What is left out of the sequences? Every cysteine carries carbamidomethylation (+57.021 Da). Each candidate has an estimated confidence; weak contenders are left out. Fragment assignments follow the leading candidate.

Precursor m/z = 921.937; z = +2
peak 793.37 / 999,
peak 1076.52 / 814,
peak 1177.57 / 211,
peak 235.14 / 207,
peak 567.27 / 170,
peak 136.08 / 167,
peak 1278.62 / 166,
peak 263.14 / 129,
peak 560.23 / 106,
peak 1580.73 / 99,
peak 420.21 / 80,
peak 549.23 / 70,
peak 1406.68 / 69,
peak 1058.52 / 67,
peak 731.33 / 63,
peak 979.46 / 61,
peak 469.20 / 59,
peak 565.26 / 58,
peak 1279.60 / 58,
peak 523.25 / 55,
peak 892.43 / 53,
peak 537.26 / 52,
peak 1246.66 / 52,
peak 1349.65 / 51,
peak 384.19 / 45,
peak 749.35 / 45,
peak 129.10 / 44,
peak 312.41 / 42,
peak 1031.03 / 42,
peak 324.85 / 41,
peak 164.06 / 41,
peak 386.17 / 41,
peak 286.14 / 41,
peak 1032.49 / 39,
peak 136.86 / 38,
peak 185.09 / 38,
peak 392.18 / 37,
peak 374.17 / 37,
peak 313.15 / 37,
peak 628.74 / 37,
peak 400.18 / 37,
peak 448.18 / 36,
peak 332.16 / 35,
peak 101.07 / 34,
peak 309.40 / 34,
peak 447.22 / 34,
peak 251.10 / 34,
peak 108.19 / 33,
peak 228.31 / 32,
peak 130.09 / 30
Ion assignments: y4 (420.21), y5 +F (567.27), y7 +PE (793.37), y8 +V (892.43), y9 +S (979.46), y10 +P (1076.52), y11 +T (1177.57), y12 +T (1278.62), y13 +A (1349.65), y14 +G (1406.68), y16 +SS (1580.73), b2 +VY (263.14), b6 (565.26), y1-H2O (129.10), y1-NH3 (130.09), y10-H2O (1058.52), b3-H2O (332.16), b8-H2O (749.35), b11-H2O (1032.49), a2 (235.14), a6 (537.26), internal-PS (185.09), internal-YS (251.10), internal-TPS (286.14), internal-PEF (374.17), internal-PEFGE (560.23), immonium Y (136.08)
Sequence: VYSSGATTPSVPEFGESK [fairly confident, 90%]
Elemental formula: C81H123N19O30; Theoretical neutral mass: 1841.8683 Da; Matched intensity: 80%; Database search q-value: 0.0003; Protein: Protein transport protein Sec31A (LOC116289901, A0A6P8HC51); Residues: 536-553; Measured neutral mass: 1841.859 Da

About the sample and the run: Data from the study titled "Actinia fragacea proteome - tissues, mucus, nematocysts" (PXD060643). Sample organism: Actinia fragacea. The sample: material: nematocysts; extract: SDT buffer protein extract, trypsin digest. The digest was prepared with trypsin. Which instrument? Q Exactive HF.